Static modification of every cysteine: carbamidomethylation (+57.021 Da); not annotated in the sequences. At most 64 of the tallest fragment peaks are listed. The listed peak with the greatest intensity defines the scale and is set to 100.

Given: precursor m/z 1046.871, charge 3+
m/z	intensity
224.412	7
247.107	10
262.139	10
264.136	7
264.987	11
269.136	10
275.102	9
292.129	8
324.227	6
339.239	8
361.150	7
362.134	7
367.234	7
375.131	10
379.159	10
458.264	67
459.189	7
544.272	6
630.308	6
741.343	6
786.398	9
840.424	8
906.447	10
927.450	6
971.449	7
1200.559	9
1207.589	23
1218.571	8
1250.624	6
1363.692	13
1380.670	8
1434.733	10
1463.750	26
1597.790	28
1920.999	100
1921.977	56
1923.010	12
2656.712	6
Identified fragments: 262.139: y2; 458.264: y4; 786.398: y7; 1207.589: y11; 1363.692: y13; 1434.733: y14; 1597.790: y15; 1920.999: y18; 292.129: b2; 379.159: b3; 1218.571: b11; 275.102: b2-NH3; 361.150: b3-H2O; 362.134: b3-NH3; 459.189: b4-NH3; 971.449: b9-NH3; 1200.559: b11-H2O; 1380.670: b26-H2O²⁺; 264.136: a2; 324.227: int(PII); 367.234: int(PLGV); 375.131: int(NEM)
Best match: QYSPLGVNEMVPIIYAGVNGHIDNVPVDK 90%
Modifications: none | Formula: C141H220N36O43S | Theoretical neutral mass: 3137.5856 Da | Intensity explained: 65% | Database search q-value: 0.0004 | Protein match: ATP synthase subunit alpha (BJF96_g10129, A0A2J8E1K6) | Position in protein: 475-503 | Organism: Verticillium dahliae | Observed mass: 3137.591 Da

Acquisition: Organism(s): Verticillium dahliae JR2. Proteins were subjected to digestion with trypsin. The measurements were made on Q Exactive HF. Fragments with a clear isotope pattern were recalculated as singly charged ions.